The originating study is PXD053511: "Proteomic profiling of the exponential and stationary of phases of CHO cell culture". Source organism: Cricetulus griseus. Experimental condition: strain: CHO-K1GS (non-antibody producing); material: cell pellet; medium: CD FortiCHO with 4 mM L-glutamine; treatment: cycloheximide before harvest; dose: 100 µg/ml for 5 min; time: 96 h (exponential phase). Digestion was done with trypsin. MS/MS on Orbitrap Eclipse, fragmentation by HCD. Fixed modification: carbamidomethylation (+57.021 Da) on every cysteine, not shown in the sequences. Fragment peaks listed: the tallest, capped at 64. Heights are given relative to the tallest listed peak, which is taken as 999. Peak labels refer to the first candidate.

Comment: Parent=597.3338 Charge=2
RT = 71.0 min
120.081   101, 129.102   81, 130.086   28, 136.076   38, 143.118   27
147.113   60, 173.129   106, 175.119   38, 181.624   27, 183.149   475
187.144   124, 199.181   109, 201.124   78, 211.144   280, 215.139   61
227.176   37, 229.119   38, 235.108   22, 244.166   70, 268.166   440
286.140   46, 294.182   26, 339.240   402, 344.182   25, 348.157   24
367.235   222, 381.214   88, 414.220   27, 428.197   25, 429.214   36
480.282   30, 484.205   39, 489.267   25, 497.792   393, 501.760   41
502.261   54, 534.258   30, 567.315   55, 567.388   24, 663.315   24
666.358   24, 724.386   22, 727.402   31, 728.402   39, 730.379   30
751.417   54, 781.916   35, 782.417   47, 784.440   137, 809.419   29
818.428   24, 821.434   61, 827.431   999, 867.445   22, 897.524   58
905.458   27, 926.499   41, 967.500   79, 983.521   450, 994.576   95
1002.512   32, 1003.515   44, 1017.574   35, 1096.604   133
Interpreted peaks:
m/z 147.113: y1+
m/z 294.182: y2+
m/z 381.214: y3+
m/z 480.282: y4+
m/z 567.315: y5+
m/z 730.379: y6+
m/z 827.431: y7+
m/z 414.220: y7++
m/z 926.499: y8+
m/z 983.521: y9+
m/z 1096.604: y10+
m/z 211.144: b2+
m/z 268.166: b3+
m/z 367.235: b4+
m/z 129.102: y1-H2O+
m/z 130.086: y1-NH3+
m/z 809.419: y7-H2O+
m/z 183.149: a2+
m/z 339.240: a4+
m/z 235.108: int SF
m/z 348.157: int PYS
m/z 534.258: int PYSVS
m/z 120.081: Imm-F
m/z 136.076: Imm-Y
Top candidate: PLGVPYSVSFK 99%
Elemental formula: C58H88N12O15 | Calculated mass: 1192.6492 Da | Backbone bonds with an ion: 10 of 10 | Precursor neutral mass: 1192.653 Da | Order taken from the database: none